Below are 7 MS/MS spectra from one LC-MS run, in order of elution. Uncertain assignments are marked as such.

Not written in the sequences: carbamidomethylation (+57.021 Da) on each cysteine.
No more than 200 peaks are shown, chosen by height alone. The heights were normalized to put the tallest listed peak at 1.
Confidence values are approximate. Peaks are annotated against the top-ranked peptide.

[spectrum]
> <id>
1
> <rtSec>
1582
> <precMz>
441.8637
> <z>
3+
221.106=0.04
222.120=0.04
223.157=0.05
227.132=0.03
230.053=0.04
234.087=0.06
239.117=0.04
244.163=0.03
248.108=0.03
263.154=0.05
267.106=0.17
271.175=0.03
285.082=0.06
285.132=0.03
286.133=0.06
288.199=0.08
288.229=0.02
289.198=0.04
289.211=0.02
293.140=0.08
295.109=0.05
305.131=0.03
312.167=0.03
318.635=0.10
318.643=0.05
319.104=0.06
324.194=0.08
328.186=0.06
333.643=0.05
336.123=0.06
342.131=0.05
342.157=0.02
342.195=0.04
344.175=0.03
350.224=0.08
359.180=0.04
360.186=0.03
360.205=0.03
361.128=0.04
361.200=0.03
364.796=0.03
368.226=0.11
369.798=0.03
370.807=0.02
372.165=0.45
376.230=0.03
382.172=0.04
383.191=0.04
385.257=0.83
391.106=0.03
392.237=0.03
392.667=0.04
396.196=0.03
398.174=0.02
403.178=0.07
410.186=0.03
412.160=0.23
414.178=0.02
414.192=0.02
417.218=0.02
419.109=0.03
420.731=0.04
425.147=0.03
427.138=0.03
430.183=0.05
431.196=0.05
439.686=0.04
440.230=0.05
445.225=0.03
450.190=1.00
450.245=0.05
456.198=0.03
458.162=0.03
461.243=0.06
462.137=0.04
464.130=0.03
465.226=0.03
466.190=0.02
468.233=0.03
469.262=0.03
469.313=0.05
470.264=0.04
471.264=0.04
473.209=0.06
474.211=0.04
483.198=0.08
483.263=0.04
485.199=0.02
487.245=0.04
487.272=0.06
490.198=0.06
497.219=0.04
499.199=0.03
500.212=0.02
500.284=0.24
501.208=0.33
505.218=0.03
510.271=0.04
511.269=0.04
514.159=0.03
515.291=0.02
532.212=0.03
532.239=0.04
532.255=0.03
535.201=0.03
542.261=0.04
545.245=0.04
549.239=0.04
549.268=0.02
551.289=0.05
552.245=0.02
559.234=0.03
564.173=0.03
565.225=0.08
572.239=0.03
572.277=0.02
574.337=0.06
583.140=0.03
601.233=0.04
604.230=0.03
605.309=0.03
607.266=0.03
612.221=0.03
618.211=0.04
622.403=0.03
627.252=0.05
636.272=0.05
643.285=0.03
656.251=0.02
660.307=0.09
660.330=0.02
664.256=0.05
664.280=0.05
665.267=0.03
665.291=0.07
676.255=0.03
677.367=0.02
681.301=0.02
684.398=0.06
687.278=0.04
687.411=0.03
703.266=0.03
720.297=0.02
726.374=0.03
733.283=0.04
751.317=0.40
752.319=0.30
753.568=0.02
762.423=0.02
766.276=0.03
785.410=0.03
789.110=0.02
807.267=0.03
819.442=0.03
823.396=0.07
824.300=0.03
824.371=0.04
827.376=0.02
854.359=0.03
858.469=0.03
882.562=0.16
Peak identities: y2-NH3 (271.175), y2 (288.199), a3 (344.175), y3-NH3 (368.226), b3 (372.165), y3 (385.257), y6-H2O++ (403.178), int FHE (414.178), a4 (473.209), b4-H2O (483.198), y4-NH3 (483.263), y4 (500.284), b4 (501.208), y8++ (545.245), a5 (636.272), y5-NH3 (643.285), y5 (660.307), b5 (664.280), b6 (824.300)
Possible identities: {"SFHEYCDPLR": 0.99}
Calculated mass: 1322.5714 Da | Source protein: DNA polymerase III subunit epsilon (dnaQ, A0A0H3C3K6) | Measured neutral mass: 1322.569 Da

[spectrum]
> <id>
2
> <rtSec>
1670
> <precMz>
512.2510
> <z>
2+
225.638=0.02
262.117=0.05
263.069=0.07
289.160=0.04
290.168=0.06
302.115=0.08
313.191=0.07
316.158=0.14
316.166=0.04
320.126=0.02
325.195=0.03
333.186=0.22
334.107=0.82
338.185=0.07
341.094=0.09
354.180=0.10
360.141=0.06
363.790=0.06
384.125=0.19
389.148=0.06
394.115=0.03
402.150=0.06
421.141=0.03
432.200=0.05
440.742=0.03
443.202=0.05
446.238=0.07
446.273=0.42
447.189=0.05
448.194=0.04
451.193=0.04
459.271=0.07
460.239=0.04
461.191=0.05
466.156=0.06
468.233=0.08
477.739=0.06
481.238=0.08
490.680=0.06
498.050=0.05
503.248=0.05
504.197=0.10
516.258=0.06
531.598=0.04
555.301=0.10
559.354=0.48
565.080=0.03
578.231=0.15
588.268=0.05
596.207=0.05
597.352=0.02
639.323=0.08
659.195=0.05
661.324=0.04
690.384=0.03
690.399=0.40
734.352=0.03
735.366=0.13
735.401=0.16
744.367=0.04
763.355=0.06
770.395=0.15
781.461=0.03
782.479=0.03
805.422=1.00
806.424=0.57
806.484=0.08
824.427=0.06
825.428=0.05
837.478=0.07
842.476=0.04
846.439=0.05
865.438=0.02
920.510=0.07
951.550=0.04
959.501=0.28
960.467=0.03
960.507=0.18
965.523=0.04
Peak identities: int M(ox)D (263.069), y3-NH3 (316.158), y3 (333.186), b3 (334.107), y4 (446.273), parent-H2O++ (503.248), y5 (559.354), b5 (578.231), y6 (690.399), y7 (805.422), y7 M+1 (806.424)
Possible identities: {"AM(ox)DMILTGR": 0.99}
Calculated mass: 1022.4889 Da | Source protein: enoyl-CoA hydratase (CCNA_00006, A0A0H3C490) | Measured neutral mass: 1022.487 Da

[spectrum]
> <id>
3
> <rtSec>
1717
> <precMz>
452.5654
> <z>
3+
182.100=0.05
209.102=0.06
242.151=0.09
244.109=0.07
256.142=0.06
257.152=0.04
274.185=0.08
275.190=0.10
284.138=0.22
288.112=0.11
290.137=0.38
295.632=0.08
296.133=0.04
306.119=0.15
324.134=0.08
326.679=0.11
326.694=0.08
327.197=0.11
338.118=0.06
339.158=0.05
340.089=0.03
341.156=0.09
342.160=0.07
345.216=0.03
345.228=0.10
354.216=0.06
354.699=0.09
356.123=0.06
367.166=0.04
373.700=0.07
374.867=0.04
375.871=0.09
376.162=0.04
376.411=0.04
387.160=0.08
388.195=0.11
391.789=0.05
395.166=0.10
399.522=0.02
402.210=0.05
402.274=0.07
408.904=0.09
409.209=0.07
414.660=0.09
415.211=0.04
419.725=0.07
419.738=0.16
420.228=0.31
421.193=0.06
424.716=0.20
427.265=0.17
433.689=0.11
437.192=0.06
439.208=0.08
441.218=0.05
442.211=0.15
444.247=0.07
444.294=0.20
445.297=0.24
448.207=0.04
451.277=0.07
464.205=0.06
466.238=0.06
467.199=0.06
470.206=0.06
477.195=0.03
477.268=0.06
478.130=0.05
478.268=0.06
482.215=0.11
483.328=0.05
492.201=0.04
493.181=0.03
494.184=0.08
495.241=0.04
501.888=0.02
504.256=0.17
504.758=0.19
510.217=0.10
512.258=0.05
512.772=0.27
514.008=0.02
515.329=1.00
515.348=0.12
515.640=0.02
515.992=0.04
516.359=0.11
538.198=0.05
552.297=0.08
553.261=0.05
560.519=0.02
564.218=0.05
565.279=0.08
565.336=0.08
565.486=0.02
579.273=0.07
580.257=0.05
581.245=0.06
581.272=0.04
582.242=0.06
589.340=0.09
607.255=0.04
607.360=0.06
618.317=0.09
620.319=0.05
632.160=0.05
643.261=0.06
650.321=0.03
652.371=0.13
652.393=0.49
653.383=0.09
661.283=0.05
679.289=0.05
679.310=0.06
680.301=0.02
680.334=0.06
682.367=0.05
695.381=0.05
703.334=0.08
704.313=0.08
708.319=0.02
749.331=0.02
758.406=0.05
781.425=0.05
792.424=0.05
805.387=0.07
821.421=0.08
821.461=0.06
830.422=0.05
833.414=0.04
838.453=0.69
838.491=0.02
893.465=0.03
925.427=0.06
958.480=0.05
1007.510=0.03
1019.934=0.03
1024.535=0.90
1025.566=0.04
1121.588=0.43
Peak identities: int HA (209.102), int AVA (242.151), int WG (244.109), y2 (274.185), int PW (284.138), y6++ (326.694), y3 (345.228), int GEHA (395.166), y8++ (419.725), b7++ (421.193), y4-NH3 (427.265), y4 (444.294), int PWGE (470.206), y9-NH3++ (504.256), y9-NH3++ M+1 (504.758), y9++ (512.772), y5 (515.329), y10-H2O++ (552.297), y6 (652.393), b6 (704.313), y7 (781.425), y8-NH3 (821.421), y8 (838.453), y9-NH3 (1007.510), y9 (1024.535), y10 (1121.588)
Possible identities: {"YAPWGEHAVAVR": 0.99}
Calculated mass: 1354.6782 Da | Source protein: ADP-heptose--LPS heptosyltransferase (CCNA_00390, A0A0H3C4G4) | Measured neutral mass: 1354.674 Da

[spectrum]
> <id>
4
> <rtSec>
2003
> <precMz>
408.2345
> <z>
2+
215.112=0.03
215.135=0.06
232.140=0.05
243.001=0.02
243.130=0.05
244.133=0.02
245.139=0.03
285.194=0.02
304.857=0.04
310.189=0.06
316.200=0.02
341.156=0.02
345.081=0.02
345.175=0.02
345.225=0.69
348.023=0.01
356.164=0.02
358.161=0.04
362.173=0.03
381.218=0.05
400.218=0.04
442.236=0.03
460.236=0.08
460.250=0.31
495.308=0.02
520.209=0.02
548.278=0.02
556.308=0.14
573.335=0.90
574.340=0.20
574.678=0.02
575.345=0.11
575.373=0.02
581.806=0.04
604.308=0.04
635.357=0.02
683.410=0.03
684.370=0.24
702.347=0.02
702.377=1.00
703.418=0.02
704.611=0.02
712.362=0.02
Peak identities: y2-NH3 (215.112), y2 (232.140), y3 (345.225), int ELD (358.161), y4-H2O (442.236), y4 (460.250), y5-NH3 (556.308), y5 (573.335), y5 M+1 (574.340), y5 M+2 (575.345), y6-H2O (684.370), y6 (702.377)
Possible identities: {"LELDLGR": 0.99}
Calculated mass: 814.4549 Da | Source protein: Tetratricopeptide repeat family protein (CCNA_01479, A0A0H3C7F9) | Measured neutral mass: 814.454 Da

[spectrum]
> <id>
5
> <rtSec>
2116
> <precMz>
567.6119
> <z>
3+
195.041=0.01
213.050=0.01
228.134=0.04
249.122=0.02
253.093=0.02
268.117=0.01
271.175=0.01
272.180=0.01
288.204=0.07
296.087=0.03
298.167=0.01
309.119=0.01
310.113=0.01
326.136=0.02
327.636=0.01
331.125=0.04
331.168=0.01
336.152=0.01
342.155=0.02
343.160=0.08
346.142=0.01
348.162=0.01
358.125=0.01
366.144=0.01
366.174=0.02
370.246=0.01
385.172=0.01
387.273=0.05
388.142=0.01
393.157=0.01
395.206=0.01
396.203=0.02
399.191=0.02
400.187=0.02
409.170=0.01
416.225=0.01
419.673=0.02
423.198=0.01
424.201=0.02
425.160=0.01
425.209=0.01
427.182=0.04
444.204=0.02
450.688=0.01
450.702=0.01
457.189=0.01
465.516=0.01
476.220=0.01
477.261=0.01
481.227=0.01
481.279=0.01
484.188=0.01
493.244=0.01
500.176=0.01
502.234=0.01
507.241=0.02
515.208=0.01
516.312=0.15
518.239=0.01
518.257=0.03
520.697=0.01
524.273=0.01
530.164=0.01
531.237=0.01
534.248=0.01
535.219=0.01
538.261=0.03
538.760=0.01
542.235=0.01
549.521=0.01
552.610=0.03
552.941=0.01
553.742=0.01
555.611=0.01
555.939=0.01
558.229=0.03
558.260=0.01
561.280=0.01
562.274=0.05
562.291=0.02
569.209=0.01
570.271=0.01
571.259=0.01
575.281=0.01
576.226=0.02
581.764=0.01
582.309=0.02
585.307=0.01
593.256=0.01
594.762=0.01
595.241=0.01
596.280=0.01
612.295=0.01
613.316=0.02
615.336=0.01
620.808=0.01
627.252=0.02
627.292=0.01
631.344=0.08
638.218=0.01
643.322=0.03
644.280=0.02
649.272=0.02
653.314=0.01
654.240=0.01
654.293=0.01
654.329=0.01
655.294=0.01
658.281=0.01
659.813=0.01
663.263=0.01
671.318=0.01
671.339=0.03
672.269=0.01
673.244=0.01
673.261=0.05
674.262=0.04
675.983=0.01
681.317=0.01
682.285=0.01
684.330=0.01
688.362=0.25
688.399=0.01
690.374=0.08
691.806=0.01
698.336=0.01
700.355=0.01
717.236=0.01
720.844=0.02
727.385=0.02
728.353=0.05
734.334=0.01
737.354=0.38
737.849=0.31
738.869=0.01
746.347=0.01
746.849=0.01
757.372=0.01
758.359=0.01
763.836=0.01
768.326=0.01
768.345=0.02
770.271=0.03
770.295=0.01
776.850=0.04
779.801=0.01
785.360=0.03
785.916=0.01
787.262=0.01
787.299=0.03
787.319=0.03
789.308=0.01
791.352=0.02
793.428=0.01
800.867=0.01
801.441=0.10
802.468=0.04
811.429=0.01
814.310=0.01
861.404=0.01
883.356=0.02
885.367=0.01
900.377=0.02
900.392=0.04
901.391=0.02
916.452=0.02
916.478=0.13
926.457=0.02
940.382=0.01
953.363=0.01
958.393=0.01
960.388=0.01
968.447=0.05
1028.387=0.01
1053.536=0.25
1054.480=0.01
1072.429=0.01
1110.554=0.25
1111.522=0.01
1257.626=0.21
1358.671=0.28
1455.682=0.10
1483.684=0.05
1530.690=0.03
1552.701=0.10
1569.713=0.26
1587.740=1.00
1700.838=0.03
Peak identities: b2 (228.134), int TF (249.122), int HD (253.093), y2-NH3 (271.175), y2 (288.204), int GHD (310.113), b3-NH3 (326.136), int NDT (331.125), int FGH (342.155), b3 (343.160), y3-NH3 (370.246), y3 (387.273), int GHDI (423.198), b4-NH3 (427.182), b4 (444.204), b8++ (450.702), b9++ (507.241), y4 (516.312), y9-H2O++ (518.257), b11++ (593.256), y11-NH3++ (620.808), y5 (631.344), b12-NH3++ (649.272), y12-NH3++ (671.318), y6-NH3 (671.339), y6 (688.362), y13-H2O++ (728.353), y13++ (737.354), y13++ M+1 (737.849), b7-NH3 (768.345), b7 (785.360), y7 (801.441), b8-NH3 (883.356), b8 (900.392), b8 M+1 (901.391), y8 (916.478), y9 (1053.536), y10 (1110.554), y11 (1257.626), y12 (1358.671), y13-H2O (1455.682), y14-H2O (1569.713), y14 (1587.740), parent (1700.838)
Possible identities: {"INDTFGHDIGDEVLR": 0.99}
Calculated mass: 1699.8166 Da | Source protein: Response regulator PleD (pleD, B8GZM2) | Measured neutral mass: 1699.814 Da

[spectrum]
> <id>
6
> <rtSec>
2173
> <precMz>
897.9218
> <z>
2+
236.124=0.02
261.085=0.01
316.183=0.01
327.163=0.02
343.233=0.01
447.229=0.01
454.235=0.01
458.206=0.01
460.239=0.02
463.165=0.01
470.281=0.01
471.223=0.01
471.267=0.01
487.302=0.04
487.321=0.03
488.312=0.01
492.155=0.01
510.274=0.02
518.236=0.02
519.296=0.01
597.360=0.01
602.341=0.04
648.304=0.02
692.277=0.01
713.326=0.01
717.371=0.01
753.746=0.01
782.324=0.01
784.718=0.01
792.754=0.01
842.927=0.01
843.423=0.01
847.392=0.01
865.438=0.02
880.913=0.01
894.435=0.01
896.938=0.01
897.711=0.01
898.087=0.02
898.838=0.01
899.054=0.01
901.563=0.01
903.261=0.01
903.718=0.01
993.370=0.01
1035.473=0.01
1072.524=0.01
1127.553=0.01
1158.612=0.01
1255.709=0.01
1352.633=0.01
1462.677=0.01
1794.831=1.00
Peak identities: y4-NH3 (470.281), y4 (487.302), y9++ (518.236), y5 (602.341), y6 (717.371), b8 (847.392), y9 (1035.473), parent (1794.831)
Possible identities: {"ALMEAMLSCADDGVRR": 0.60}
Measured neutral mass: 1793.829 Da

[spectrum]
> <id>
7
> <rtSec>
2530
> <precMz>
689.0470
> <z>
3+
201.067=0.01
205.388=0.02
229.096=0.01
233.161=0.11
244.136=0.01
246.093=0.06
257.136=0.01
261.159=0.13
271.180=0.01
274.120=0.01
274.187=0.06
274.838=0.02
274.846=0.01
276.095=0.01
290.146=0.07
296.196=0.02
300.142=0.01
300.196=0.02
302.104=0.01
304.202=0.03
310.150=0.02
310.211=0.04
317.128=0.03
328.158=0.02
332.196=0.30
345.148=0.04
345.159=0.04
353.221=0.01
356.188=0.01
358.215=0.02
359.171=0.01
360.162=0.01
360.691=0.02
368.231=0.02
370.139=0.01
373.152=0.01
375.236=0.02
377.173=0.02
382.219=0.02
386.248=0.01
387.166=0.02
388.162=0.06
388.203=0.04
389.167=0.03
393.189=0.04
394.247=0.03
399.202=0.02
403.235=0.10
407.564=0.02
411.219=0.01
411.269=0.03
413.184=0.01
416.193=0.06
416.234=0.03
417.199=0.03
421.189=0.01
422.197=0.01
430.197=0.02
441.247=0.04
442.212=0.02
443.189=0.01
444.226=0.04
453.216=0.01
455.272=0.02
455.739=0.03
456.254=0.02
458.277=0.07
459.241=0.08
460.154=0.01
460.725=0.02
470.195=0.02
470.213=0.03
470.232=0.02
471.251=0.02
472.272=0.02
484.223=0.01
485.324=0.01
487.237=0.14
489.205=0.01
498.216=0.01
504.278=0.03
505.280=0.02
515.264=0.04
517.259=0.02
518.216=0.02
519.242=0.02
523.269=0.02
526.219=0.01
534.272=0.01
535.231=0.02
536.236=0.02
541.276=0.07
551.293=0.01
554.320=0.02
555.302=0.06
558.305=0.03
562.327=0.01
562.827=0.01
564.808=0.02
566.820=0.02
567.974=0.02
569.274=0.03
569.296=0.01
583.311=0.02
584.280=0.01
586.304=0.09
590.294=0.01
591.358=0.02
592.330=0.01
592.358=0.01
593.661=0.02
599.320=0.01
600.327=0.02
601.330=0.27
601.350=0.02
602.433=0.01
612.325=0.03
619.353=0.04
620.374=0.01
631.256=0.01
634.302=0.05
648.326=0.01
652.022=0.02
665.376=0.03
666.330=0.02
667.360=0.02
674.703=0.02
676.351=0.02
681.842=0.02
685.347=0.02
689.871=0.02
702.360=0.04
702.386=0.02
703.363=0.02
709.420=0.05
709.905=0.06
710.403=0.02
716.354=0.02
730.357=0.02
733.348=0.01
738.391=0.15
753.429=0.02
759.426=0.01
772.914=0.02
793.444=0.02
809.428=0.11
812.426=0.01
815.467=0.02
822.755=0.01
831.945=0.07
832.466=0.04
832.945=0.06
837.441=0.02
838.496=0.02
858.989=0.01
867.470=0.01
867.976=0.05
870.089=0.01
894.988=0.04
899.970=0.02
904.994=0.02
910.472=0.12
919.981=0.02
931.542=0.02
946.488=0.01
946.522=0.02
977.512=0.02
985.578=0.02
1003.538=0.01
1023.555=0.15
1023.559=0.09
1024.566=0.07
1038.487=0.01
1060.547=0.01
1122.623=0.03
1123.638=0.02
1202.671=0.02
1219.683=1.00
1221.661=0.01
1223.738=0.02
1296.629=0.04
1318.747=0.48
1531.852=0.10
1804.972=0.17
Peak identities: a2 (233.161), int MN (246.093), b2 (261.159), int AAM (274.120), y2 (274.187), int VVP (296.196), a3 (304.202), int TAH (310.150), int PVL (310.211), int AMN (317.128), b3 (332.196), int MNV (345.159), y6-H2O++ (360.691), a4 (375.236), int AAMN (388.162), int AAMN M+1 (389.167), b4 (403.235), int AMNV (416.193), int AMNV M+1 (417.199), int FAAM (421.189), int MNVV (444.226), y8++ (455.739), y4 (504.278), b5 (534.272), y5-H2O (583.311), y5 (601.330), int PVLTAH (619.353), b6 (648.326), y13++ (709.420), b7-NH3 (730.357), y6 (738.391), b15-NH3++ (772.914), y7 (809.428), b16++ (831.945), y16++ (867.470), y8 (910.472), y9 (1023.559), y9 M+1 (1024.566), y10 (1122.623), y11 (1219.683), y12 (1318.747), y14 (1531.852), y17 (1804.972)
Possible identities: {"IFAAMNVVPVLTAHPTEVR": 0.99}
Calculated mass: 2064.1190 Da | Source protein: Phosphoenolpyruvate carboxylase (ppc, Q9A871) | Measured neutral mass: 2064.119 Da

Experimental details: Organism of origin: Caulobacter vibrioides NA1000. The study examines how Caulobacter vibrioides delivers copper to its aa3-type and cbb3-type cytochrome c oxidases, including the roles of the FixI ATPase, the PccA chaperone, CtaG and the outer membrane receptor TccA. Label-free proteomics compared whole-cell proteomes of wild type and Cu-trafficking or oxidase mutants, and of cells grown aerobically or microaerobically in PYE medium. The sample: strain: NA1000; material: whole cells. Protein cleavage by trypsin. Instrument | timsTOF Pro.